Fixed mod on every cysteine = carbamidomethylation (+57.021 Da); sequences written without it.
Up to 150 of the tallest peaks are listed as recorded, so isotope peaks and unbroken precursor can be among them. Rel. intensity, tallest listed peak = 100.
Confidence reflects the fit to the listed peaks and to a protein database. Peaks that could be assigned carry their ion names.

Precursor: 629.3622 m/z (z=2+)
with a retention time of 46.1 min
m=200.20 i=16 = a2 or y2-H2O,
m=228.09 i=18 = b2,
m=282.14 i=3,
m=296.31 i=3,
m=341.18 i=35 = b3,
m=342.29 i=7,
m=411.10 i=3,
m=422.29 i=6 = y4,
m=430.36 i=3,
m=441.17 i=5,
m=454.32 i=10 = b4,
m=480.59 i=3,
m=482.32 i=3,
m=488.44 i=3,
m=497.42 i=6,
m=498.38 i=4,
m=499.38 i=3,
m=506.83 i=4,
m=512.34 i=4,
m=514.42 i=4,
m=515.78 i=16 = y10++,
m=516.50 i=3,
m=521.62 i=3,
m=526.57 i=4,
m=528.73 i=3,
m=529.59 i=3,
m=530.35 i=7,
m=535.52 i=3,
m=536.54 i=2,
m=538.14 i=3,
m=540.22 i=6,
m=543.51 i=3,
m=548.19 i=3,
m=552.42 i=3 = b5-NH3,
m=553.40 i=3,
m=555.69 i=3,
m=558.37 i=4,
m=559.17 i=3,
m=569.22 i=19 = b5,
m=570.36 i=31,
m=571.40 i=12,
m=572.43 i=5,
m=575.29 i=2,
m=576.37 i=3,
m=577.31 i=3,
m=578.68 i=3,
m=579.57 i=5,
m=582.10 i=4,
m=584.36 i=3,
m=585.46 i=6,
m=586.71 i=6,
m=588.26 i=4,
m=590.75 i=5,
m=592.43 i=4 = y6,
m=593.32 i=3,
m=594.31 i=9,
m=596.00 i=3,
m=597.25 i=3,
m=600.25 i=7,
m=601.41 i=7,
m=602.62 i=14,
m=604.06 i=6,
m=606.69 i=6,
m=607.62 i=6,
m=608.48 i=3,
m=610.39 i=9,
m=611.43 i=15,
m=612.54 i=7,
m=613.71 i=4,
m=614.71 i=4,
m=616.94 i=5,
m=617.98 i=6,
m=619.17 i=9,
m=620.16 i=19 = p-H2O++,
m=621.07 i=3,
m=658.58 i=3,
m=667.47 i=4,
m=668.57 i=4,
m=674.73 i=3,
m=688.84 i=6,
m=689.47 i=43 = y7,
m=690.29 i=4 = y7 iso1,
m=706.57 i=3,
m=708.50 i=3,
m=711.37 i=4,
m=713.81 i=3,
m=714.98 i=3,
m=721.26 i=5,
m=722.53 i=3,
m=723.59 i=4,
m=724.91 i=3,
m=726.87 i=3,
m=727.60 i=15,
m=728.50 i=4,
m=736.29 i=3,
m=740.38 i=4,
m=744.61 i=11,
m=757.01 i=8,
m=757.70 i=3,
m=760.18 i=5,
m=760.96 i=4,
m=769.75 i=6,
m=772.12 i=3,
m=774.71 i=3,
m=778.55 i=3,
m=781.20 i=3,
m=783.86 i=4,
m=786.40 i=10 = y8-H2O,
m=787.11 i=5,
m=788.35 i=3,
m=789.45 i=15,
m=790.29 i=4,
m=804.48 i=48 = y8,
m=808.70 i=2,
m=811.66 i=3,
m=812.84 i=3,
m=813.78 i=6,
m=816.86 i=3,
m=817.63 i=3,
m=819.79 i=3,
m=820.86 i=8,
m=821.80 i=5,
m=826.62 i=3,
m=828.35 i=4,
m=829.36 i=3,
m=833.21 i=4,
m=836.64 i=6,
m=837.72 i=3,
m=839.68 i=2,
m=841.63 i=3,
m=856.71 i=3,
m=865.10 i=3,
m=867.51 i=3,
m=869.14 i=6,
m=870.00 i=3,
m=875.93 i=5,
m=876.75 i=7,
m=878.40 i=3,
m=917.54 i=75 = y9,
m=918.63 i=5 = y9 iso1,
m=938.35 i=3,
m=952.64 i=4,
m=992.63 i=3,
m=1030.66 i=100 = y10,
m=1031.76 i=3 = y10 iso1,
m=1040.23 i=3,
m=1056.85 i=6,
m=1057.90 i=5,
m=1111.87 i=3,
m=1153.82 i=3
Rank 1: NIILDPGIGFAK (99%)
PTMs: none
Chemical formula: C59H96N14O16
Theoretical neutral mass: 1256.7129 Da
Matched intensity: 41%
Cleavages seen: 6 of 11
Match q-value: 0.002
Source protein: Dihydropteroate synthase (sul, P28822)
Protein's organism: Bacillus subtilis
Measured neutral mass: 1256.710 Da
Residues the ladder does not order: N1-I2, G7-I8, G9-K12

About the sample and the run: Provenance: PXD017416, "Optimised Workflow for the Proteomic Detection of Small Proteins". Biological source: Bacillus subtilis subsp. subtilis str. 168. Experimental condition: strain: 168 trp+; material: cells (intracellular proteins); extract: Lys-C digest; method: LTQ Orbitrap Elite, CID. The data were collected using CID fragmentation. Fragment masses are of low resolution, good to about 0.5 m/z.